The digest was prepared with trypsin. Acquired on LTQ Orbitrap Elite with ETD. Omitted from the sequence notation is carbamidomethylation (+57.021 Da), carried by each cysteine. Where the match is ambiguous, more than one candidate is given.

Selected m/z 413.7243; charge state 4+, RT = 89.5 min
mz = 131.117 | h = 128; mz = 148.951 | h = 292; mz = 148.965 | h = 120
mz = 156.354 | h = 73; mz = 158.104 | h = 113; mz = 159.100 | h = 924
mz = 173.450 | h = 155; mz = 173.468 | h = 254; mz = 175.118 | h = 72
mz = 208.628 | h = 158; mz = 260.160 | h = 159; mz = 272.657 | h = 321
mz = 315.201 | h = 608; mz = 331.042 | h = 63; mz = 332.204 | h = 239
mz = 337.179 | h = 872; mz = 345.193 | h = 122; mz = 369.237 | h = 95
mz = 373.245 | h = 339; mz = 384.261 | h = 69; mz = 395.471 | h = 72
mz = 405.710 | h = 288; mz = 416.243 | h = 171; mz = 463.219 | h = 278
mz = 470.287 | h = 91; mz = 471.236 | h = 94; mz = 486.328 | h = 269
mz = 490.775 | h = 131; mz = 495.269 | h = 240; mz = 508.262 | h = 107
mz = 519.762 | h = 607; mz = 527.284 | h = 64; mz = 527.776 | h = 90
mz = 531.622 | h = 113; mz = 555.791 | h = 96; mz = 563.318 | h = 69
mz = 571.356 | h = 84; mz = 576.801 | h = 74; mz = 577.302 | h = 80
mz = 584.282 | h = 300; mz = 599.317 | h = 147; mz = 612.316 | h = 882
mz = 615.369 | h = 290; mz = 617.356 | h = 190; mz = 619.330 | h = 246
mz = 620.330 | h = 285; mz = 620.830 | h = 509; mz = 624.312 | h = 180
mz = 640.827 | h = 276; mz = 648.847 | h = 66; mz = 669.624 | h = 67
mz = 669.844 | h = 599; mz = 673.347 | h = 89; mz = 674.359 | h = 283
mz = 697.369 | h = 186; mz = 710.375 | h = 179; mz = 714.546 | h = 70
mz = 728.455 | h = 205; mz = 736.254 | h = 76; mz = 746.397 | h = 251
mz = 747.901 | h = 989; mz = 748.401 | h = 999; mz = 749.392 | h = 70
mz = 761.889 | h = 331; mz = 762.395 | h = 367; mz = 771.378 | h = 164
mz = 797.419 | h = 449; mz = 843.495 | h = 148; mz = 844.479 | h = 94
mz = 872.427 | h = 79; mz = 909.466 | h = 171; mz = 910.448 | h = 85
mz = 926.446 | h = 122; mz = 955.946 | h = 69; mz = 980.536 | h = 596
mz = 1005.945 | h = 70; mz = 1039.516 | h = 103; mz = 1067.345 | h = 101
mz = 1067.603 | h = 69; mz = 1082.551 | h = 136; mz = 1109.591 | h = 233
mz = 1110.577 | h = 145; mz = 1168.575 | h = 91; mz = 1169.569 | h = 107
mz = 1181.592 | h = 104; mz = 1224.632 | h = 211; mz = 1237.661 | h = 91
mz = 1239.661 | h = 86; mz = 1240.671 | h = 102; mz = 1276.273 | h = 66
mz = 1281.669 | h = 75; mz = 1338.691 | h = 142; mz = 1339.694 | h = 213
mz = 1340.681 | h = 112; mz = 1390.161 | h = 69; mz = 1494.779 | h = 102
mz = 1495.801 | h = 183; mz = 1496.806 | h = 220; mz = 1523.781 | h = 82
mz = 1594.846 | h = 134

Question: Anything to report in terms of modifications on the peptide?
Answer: No, none to report.

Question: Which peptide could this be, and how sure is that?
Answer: LELLELDHEQTRR (prob. 99%)

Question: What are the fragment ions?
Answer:
ion	m/z
y1 +R	175.118
z1 +R	159.100
z2 +R	315.201
z2^2+	158.104
z3 +T	416.243
z3^2+	208.628
z4^2+ +Q	272.657
z5 +E	673.347
z5^2+	337.179
z6^2+ +H	405.710
z7^2+ +D	463.219
z8^2+ +L	519.762
z9^2+ +E	584.282
z10^2+ +L	640.827
z11^2+ +L	697.369
z12^2+ +E	761.889
z12^3+	508.262
c1 +L	131.117
c2 +E	260.160
c3 +L	373.245
c4 +L	486.328
c5 +E	615.369
c6 +L	728.455
c8 +DH	980.536
c8^2+	490.775
c9 +E	1109.591
c10^2+ +Q	619.330
c11 +T	1338.691
c11^2+	669.844
c12 +R	1494.779
c12^2+	747.901
z5+H	674.359
z7+H	926.446
z9+H	1168.575
z12+H	1523.781
c12^2+ iso1	748.401
z12^2+ iso1	762.395
z9+H iso1	1169.569
c11 iso1	1339.694

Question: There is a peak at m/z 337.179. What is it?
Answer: m/z 337.179 is labelled z5^2+, which refers to the last 5 residues (EQTRR), charge 2+.

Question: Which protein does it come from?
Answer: Protein bicaudal D homolog 2 (Bicd2, Q921C5), residues 792 to 804.

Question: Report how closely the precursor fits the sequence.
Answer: The m/z should be 413.7245 in theory, so the error is -0.5 ppm.

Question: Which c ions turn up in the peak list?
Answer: c1, c2, c3, c4, c5, c6, c8, c9, c10, c11 and c12.